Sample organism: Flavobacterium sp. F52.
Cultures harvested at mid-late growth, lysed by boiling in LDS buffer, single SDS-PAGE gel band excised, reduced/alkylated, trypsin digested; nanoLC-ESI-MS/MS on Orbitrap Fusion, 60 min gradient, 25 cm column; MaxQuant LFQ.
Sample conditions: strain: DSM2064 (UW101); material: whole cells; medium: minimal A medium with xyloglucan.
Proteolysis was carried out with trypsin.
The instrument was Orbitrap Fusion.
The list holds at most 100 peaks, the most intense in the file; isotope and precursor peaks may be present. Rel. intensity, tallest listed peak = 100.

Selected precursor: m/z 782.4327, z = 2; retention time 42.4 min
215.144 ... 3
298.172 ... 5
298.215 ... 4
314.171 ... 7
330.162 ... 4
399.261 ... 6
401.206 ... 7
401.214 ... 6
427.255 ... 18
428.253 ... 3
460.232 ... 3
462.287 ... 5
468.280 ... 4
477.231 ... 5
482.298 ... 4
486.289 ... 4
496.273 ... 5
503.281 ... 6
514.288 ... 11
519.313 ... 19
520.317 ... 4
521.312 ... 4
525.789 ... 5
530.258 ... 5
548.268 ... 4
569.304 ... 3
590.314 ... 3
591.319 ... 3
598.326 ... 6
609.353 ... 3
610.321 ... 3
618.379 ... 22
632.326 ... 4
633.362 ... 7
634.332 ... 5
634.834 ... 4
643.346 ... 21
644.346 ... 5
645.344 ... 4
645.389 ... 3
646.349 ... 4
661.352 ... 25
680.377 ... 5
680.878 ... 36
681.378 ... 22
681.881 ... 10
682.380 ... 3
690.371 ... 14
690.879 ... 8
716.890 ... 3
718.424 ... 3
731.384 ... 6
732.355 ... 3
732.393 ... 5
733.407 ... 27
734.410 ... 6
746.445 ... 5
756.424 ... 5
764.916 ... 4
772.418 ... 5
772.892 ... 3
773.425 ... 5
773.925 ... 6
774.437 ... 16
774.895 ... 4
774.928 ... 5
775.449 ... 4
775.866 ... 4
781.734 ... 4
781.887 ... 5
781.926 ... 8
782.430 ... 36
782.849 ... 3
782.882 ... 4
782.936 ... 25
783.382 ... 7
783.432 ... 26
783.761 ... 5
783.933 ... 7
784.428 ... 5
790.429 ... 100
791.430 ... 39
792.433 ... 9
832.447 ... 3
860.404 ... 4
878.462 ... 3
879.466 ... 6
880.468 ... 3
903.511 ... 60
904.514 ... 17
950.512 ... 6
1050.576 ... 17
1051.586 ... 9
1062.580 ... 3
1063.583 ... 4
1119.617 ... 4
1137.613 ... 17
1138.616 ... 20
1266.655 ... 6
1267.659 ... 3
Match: LALESFLGN(+0.98)VGTTLK
Confidence in the match: very strong, 99%
Alternatives: n/a
Formula: C71H118N16O23; Theoretical neutral mass: 1562.8556 Da; Mass error: -3.0 ppm; Matched intensity: 70%; Cleavages seen: 10 of 14
Ion assignments: 298.215 b3, 314.171 int. ALE, 330.162 int. LES, 399.261 a4, 427.255 b4, 462.287 y4, 477.231 int. LESF, 486.289 a5, 496.273 b5-H2O, 514.288 b5, 519.313 y5, 520.317 y5 M+1, 525.789 y10++, 569.304 y11++, 618.379 y6, 633.362 a6, 643.346 b6-H2O, 644.346 b6-H2O M+1, 645.344 b6-H2O M+2, 661.352 b6, 690.371 y13++, 690.879 y13++ M+1, 716.890 y14-H2O++, 733.407 y7, 734.410 y7 M+1, 746.445 a7, 756.424 b7-H2O, 772.418 y8-H2O, 773.425 precursor-H2O++, 773.925 precursor-NH3++, 774.437 b7, 782.430 precursor++, 782.936 precursor++ M+1, 783.432 precursor++ M+2, 783.933 precursor++ M+3, 790.429 y8, 791.430 y8 M+1, 792.433 y8 M+2, 903.511 y9, 904.514 y9 M+1, 1050.576 y10, 1051.586 y10 M+1, 1137.613 y11, 1138.616 y11 M+1, 1266.655 y12, 1267.659 y12 M+1